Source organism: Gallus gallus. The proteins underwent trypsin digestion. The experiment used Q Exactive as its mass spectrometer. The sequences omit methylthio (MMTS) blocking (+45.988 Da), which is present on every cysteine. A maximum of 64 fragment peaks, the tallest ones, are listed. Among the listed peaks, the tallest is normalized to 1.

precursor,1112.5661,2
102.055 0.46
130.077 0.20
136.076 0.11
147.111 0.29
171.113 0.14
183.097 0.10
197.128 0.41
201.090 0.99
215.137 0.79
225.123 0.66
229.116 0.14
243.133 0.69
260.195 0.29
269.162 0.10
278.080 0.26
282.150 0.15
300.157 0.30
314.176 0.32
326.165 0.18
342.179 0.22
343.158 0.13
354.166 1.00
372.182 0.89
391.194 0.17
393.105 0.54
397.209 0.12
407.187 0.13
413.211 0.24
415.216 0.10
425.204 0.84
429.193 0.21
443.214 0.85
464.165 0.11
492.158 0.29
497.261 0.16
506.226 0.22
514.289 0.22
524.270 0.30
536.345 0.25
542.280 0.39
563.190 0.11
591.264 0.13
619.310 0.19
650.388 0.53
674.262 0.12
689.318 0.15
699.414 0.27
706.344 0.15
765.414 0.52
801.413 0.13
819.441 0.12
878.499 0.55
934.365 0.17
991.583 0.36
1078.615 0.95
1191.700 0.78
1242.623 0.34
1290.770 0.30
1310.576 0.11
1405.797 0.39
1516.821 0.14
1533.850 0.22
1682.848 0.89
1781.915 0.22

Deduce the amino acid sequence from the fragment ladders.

Precursor record: m/z 1112.5661 | charge 2+ | neutral mass 2223.118 Da.

Reading the y ions from the C-terminus, with water plus a proton (19.018) as the start:
y1 147.111: +128.093 = K
y2 260.195: +113.084 = L/I
y4 536.345: +276.150 = a gap that fits L/I + Y (order open)
y5 650.388: +114.043 = N
y6 765.414: +115.026 = D
y7 878.499: +113.085 = L/I
y8 991.583: +113.084 = L/I
y9 1078.615: +87.032 = S
y10 1191.700: +113.085 = L/I
y11 1290.770: +99.070 = V
y12 1405.797: +115.027 = D
y13 1533.850: +128.053 = Q
y14 1682.848: +148.998 = C(+45.99)
y15 1781.915: +99.067 = V
Subtracting the last y ion from MH+: 442.21 = an unread stretch

b ions in order from the N-terminus, measured from a proton (1.007):
b2 243.133: +242.126 = a gap that fits E + L/I, or K + N (order open)
b3 372.182: +129.049 = E
b4 443.214: +71.032 = A
b5 542.280: +99.066 = V
b? 934.365: +392.085 = an unread stretch

From these steps alone: <gap 242.126>EAVCQDVLSLLDN<gap 276.150>LK. Each L may be isoleucine.

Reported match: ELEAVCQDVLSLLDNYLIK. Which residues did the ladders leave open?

The gap of 242.126 is EL, calculated 242.127.
The gap of 276.150 is YL, calculated 276.147.
Calculated mass 2223.117 Da; observed 2223.118 Da.

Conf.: 0.99
Fragment matches: [(354.166, "b_3-H2O"), (1078.615, "y_9"), (1682.848, "y_14"), (372.182, "b_3"), (443.214, "b_4"), (425.204, "b_4-H2O"), (215.137, "a_2"), (1191.700, "y_10"), (243.133, "b_2"), (225.123, "b_2-H2O"), (878.499, "y_7"), (650.388, "y_5"), (765.414, "y_6"), (102.055, "a_1"), (1405.797, "y_12"), (542.280, "b_5"), (991.583, "y_8"), (524.270, "b_5-H2O"), (1290.770, "y_11"), (300.157, "int. EAV"), (147.111, "y_1"), (260.195, "y_2"), (492.158, "int. VCQD"), (536.345, "y_4"), (514.289, "a_5"), (506.226, "int. LDNY"), (1533.850, "y_13"), (1781.915, "y_15"), (934.365, "b_8"), (171.113, "int. AV"), (1516.821, "y_13-NH3"), (343.158, "int. QDV"), (136.076, "immonium Y"), (415.216, "a_4")]